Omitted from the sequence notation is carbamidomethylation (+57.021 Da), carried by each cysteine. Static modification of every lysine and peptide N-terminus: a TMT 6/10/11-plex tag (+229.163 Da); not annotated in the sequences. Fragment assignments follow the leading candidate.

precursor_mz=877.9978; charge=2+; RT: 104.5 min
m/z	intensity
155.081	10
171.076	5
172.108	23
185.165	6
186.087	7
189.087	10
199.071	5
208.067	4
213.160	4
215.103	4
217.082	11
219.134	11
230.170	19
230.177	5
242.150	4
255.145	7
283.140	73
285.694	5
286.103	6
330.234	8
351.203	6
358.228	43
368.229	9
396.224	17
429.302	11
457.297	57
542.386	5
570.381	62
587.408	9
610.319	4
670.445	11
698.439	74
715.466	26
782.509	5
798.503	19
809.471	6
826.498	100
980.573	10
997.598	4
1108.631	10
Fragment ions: 155.081 is int PG, 171.076 is int TS-H2O, 185.165 is int VL-CO, 186.087 is int GQ, 189.087 is int TS, 199.071 is int DT-H2O, 213.160 is int VL, 215.103 is int VD, 217.082 is int DT, 219.134 is y2, 230.170 is intact tag, 242.150 is int LQ, 283.140 is int QPG, 330.234 is a1, 358.228 is b1, 396.224 is int PGQL, 429.302 is a2, 457.297 is b2, 542.386 is a3, 570.381 is b3, 610.319 is int PGQLVD, 670.445 is a4, 698.439 is b4, 798.503 is a5, 809.471 is b5-NH3, 826.498 is b5, 980.573 is b7, 1108.631 is b8
Proposed peptides:
* QVLQQPGQLVDTSL [confident, 99%]
Modifications: only the fixed ones; Calculated mass: 1753.9777 Da; Mass error: +1.9 ppm; Intensity explained: 85%; Protein: Ankyrin repeat and SAM domain-containing protein 4B (ANKS4B, Q8N8V4); Taxon: Homo sapiens; Precursor neutral mass: 1753.981 Da; Residues the ladder does not order: P6-G7, L9-T12, S13-L14

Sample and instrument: Species: Homo sapiens. Experimental condition: run type: fraction series; material: cells; fraction: 4. The digestion used trypsin. Which instrument and fragmentation? Q Exactive HF and HCD.